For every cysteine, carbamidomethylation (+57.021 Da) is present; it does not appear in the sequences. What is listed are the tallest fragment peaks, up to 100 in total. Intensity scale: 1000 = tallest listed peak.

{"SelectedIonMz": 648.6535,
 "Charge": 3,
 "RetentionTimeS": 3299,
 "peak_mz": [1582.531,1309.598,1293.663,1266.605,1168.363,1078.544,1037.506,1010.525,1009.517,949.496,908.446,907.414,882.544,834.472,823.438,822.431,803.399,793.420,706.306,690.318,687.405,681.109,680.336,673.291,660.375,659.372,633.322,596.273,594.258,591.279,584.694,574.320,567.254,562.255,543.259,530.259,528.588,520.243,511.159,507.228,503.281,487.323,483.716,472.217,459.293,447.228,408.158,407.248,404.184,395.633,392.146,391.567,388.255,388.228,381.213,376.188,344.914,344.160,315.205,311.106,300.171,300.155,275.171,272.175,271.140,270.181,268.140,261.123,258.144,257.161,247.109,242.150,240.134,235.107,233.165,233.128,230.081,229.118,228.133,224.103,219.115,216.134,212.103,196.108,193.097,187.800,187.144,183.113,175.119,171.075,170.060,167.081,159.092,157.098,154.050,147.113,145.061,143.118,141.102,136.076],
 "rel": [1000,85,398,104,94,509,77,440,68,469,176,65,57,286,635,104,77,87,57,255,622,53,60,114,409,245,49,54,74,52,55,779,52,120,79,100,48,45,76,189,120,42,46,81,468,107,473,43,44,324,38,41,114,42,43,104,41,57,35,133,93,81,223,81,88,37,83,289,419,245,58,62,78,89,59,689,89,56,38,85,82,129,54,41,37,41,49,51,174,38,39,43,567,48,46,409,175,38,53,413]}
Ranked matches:
  GSPYM[Oxidation]VSKEDFLDALQK, 0.99
Modified residues: oxidation on M5 | Elemental formula: C86H134N20O29S | Mass error: +2.1 ppm | Intensity explained: 41% | Backbone bonds with an ion: 11 of 16 | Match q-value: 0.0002 | Protein's organism: Schistosoma mansoni | Observed mass: 1942.939 Da | Order not shown by the fragments: G1-S2, P3-V6, S7-K8
Annotated peaks:
- y5+, 574.320
- y6+, 687.405
- y9+, 1078.544
- internal PYM[Oxidation], 408.158
- y8+, 949.496
- y4+, 459.293
- y2-NH3+, 258.144
- immonium Y, 136.076
- y1+, 147.113
- y11+, 1293.663
- y7+, 834.472
- y2-H2O+, 257.161
- y2+, 275.171
- internal PYM[Oxidation]V, 507.228
- b2+, 145.061
- y3+, 388.255
- internal DFL, 376.188
- b3-H2O+, 224.103
- internal LDA, 300.155
- internal PYM[Oxidation]VS, 594.258
- internal KEDF, 520.243
- internal EDF, 392.146
- internal VSK, 315.205

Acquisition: The biological material was derived from Schistosoma mansoni. The sample: material: esophageal fragment; time: adult, 45 days after mouse infection. Cleavage enzyme: trypsin.